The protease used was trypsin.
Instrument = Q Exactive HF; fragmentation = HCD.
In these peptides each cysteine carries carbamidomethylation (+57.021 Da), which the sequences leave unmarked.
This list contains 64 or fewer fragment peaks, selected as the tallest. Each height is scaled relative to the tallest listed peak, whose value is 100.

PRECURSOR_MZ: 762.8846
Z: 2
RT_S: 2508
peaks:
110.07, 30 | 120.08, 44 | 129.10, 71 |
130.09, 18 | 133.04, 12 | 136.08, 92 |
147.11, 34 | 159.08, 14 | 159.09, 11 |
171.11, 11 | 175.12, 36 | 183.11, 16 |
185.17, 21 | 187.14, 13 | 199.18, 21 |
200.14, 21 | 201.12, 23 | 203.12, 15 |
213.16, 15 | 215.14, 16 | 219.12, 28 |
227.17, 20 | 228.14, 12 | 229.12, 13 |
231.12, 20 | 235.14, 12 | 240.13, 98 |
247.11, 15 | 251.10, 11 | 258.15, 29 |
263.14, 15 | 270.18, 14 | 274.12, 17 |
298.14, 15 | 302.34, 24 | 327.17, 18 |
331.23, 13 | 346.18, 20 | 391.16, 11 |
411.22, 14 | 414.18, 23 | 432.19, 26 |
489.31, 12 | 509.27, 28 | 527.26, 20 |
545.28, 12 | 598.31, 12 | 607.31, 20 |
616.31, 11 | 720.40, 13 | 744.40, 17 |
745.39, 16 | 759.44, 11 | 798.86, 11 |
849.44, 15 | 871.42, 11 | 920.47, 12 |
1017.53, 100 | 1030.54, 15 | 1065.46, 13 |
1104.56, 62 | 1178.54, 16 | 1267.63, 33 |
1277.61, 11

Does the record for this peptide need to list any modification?
No, none.

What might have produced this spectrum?
GTVYSPAEITEMVK
Probability correct: 0.99

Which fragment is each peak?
{"y1-H2O": 129.10, "y1-NH3": 130.09, "Imm-Y": 136.08, "y1": 147.11, "b2": 159.08, "b3-H2O": 240.13, "b3": 258.15, "internal PAE": 298.14, "internal PAEI": 411.22, "y9++": 509.27, "y5": 607.31, "y6": 720.40, "y7": 849.44, "y8": 920.47, "y9": 1017.53, "y10": 1104.56, "y11": 1267.63}

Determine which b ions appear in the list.
b2 and b3.

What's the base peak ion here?
The ion y9 gives the peak at m/z 1017.53; it corresponds to the last 9 residues (PAEITEMVK), charge 1+.

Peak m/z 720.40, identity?
The peak at m/z 720.40 is assigned to y6, which represents the last 6 residues (ITEMVK), charge 1+.